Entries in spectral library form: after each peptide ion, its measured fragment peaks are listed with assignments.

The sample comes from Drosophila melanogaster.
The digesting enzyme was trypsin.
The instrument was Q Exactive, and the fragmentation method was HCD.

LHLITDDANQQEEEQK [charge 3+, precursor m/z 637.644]
101.071=41 immonium Q
102.055=16 immonium E
110.071=25 immonium H
120.081=15
129.066=11
129.102=54 y1-H2O
130.086=23 y1-NH3
132.076=7
136.076=24
141.102=8
143.118=8
145.097=8
147.113=45 y1
159.077=9 int. DA-CO
159.092=8
166.061=16
169.097=7
171.113=15
173.092=8
175.119=7
181.096=6
186.088=8 int. AN
187.071=7 int. DA
199.108=18
199.180=17 int. LI-CO
201.124=8
213.087=7
217.082=12 int. TD
223.155=15 a2
226.082=10
226.118=10
227.175=14 int. LI
230.149=8
231.062=7 int. DD
231.097=7 int. EE-CO
232.140=8
234.124=19
240.098=16 int. QE-H2O
240.134=14
241.081=17 int. EE-H2O
243.109=8 int. NQ
244.109=20
244.164=7
248.160=28
251.150=98 b2
256.129=11
257.161=18 y2-H2O
258.109=10 int. QE
258.145=32 y2-NH3
259.092=10 int. EE
275.171=25 y2
288.117=7
295.097=9
296.123=6
314.135=20
332.109=12 int. TDD
339.165=14
357.176=8
364.234=100 b3
369.134=7
369.182=8
370.126=7
371.159=8
386.203=24 y3-H2O
391.175=13
395.229=15
404.213=12 y3
450.706=7 y7-H2O(2+)
452.251=16
454.194=13
461.204=7
472.205=15
477.318=29 b4
479.212=36
492.223=9
515.248=10 y4-H2O
529.269=8
529.772=11
533.256=23 y4
560.360=7 b5-H2O
578.368=8 b5
620.315=9
621.306=6
644.289=16 y5-H2O
645.281=8
649.430=6
662.299=34 y5
693.397=11 b6
695.335=8
766.374=11
772.347=10 y6-H2O
773.332=20 y6-NH3
777.370=11
790.355=22 y6
808.420=43 b7
879.455=22 b8
901.394=15 y7-NH3
993.502=8 b9
1057.541=8
1058.548=8
Probability: 99%

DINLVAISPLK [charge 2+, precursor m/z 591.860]
101.071=5
102.055=6
104.053=3
110.071=26
115.087=7
120.081=36
129.102=29 y1-H2O
130.065=4
130.086=10 y1-NH3
131.081=4
133.086=4
136.076=59
141.102=5
143.081=6
143.118=4 int. VA-CO
147.113=17 y1
155.081=7
155.118=3
156.102=4
157.097=3 int. SP-CO
157.133=8 int. AI-CO
159.076=4
159.091=12
159.112=7
166.086=3
171.112=2 int. VA
171.149=5
173.128=4
175.087=3
175.119=13
183.113=8
183.149=13 int. PL-CO
185.092=5 int. SP
185.128=13 int. AI
185.164=9 int. LV-CO
187.144=5
189.086=3
199.144=5
199.180=3
200.139=20 int. IN-CO
201.123=100 a2
207.112=4
211.144=9 int. PL
213.086=3
213.160=4 int. LV
215.138=4
217.081=4
228.134=17 int. IN
229.118=60 b2
239.115=5
244.163=3
245.186=4
246.123=3
249.159=12
251.150=3
256.129=3
260.197=8 y2
261.159=3
265.155=6
268.165=7
274.117=3
277.154=9
283.165=3
284.197=4 int. LVA
298.176=4 int. ISP
303.169=6
325.150=3 b3-H2O
327.201=8 int. NLV
328.186=19
339.238=3 y3-H2O
343.160=48 b3
348.192=15
357.249=43 y3
371.228=3 int. VAIS
381.250=3
398.239=4 int. NLVA
428.251=3 a4
432.257=3
444.281=30 y4
450.245=5
456.244=10 b4
535.313=3
557.364=9 y5
572.778=3
573.358=3
587.300=3
618.339=3
628.402=33 y6
642.428=3
689.385=6
727.470=33 y7
802.467=4
840.557=7 y8
878.428=6
937.565=3 y9-NH3
954.597=13 y9
972.572=3
973.557=3
1006.484=5
1208.570=3
Probability: 99%

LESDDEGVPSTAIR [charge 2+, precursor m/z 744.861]
101.071=5
102.055=9 immonium E
104.053=5
110.071=7
120.081=4
129.065=3
129.102=20 int. GV-CO
130.050=2
130.086=3
136.075=20
143.081=2
145.096=3 int. TA-CO
147.076=2
147.112=5
148.060=4
155.081=3 int. TA-H2O
157.096=2 int. GV
157.133=3
158.092=2 y1-NH3
159.076=2
159.091=2
169.133=3 int. VP-CO
171.076=3 int. ST-H2O
173.091=4 int. TA
173.128=5
175.071=3 int. SD-CO
175.119=17 y1
181.097=2
185.092=4 int. PS
187.143=3
189.087=2 int. ST
197.128=4 int. VP
199.071=3 int. ES-H2O
201.123=5
203.066=3 int. SD
215.138=35 a2
217.081=4 int. ES
230.114=2
233.091=3
240.097=3
243.108=2
243.133=27 b2
244.165=2
245.076=6 int. DE
254.113=3
260.196=2
268.129=2 int. EGV-H2O
279.100=4
286.141=3 int. EGV
288.118=2
288.202=4 y2
294.180=3
302.096=5 int. DEG
314.098=3
318.092=6 int. SDD
330.166=3 b3
338.180=4
341.144=2
357.176=5 int. PSTA
359.028=3
359.239=2 y3
360.103=2 int. DDE
373.169=2
411.115=3
429.127=4
445.188=2 b4
447.135=4 int. ESDD
473.200=2
486.147=3
504.156=3
510.271=3
542.203=3 b5-H2O
547.318=3 y5
560.218=3 b5
580.308=2
592.271=2
603.222=2
626.361=3 y6-H2O
627.347=6 y6-NH3
644.371=100 y6
649.394=12
651.343=2
670.313=6
685.392=3
748.394=2
800.340=2
800.461=29 y8
818.353=3
832.415=5
911.489=2 y9-H2O
929.504=11 y9
931.492=4
982.421=3
1044.528=10 y10
1060.526=3
1159.557=6 y11
1183.540=4
1228.581=2 y12-H2O
1246.586=21 y12
1339.614=2
Probability: 99%

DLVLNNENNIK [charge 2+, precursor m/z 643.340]
101.071=10
102.055=4 immonium E
104.053=4
110.071=11
120.081=12
126.055=3
129.066=4
129.102=21 y1-H2O
130.086=8 y1-NH3
136.075=30
141.102=4
143.081=3
147.112=14 y1
159.091=3
166.086=4
169.097=4
169.133=2
171.076=2
173.128=2
175.119=10
183.112=5
185.091=2
185.164=15 int. LV-CO
197.128=2
199.180=6
200.139=3 int. LN-CO
201.123=97 a2
212.104=2
213.159=7 int. LV
215.138=2
221.127=2
226.118=3
227.175=5
228.134=6 int. LN
229.093=7 int. NN
229.118=100 b2
230.077=2
231.112=2
233.130=2
240.098=2
244.092=4 int. NE
244.165=5
249.159=3
253.117=2
260.196=4 y2
271.123=3
276.166=5
283.165=4
299.138=4
327.133=6
328.186=26 b3
342.175=3 int. LNN
355.124=3
357.215=2 y3-NH3
358.134=6 int. NNE
359.171=3
374.239=7 y3
377.180=3
426.198=3
434.215=2
455.148=2
471.253=3 y4-NH3
472.176=4 int. NNEN
488.282=11 y4
520.236=2
527.314=3 a5
555.308=6 b5
563.259=2
569.188=3
579.324=15
585.257=3
586.214=4
599.311=2 y5-H2O
617.325=6 y5
633.326=2
640.396=3
650.291=5
665.252=4
668.389=7
682.278=5
699.302=5
714.342=3 y6-NH3
731.367=12 y6
751.335=2
778.334=2
795.361=3
811.363=3
812.386=3
827.416=2
828.382=9 y7-NH3
832.454=3
845.409=30 y7
856.377=3
941.468=7 y8-NH3
958.493=29 y8
1027.516=2
1057.567=5 y9
1060.557=2
1061.519=3
1094.452=2
Probability: 99%

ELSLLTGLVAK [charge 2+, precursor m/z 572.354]
101.072=5
102.055=14 a1
104.053=4
110.072=24
117.066=6
120.081=89
129.066=8
129.102=33 y1-H2O
130.086=10 y1-NH3
136.076=29
141.066=3
143.117=5
145.061=9
147.113=16 y1
155.118=4
157.134=4
159.091=9
159.113=16
170.117=4
171.112=6
173.128=26
175.119=15
177.102=7
183.113=3
183.149=4
185.128=4
185.165=3
187.108=6
187.144=13
189.087=4
197.128=26
199.181=13
200.140=5 y2-H2O
201.123=18 y2-NH3
211.144=4
215.139=100 a2
217.081=7
218.150=25 y2
223.089=4
225.123=14 b2-H2O
227.175=8
228.134=4
229.117=7
243.134=18 b2
244.165=5 y5(2+)
249.159=4
251.150=6
254.149=5 int. LTG-H2O
270.183=5 int. GLV
272.160=17 int. LTG
276.165=7
284.159=4
292.129=3
294.146=10
312.154=22 b3-H2O
317.218=19 y3
328.223=7 int. LLT
330.166=6 b3
357.250=5
365.128=5
371.229=8 int. TGLV
376.194=5
379.233=14
385.243=8 int. LLTG
389.713=11
397.245=12
404.190=4
407.229=6
425.241=10 b4-H2O
425.765=10
430.301=4 y4
442.268=6
446.256=9
454.269=6
472.286=24
475.263=12
484.312=4
487.324=21 y5
491.287=6
502.799=10
559.340=7
564.820=6
567.351=5
585.364=5
588.371=45 y6
600.384=10
613.330=5
621.841=8
633.226=3
673.345=22
683.442=6 y7-H2O
701.455=46 y7
713.471=11
714.463=3
746.880=7
814.541=10 y8
850.525=10
901.573=23 y9
981.563=4
1032.574=4
Probability: 99%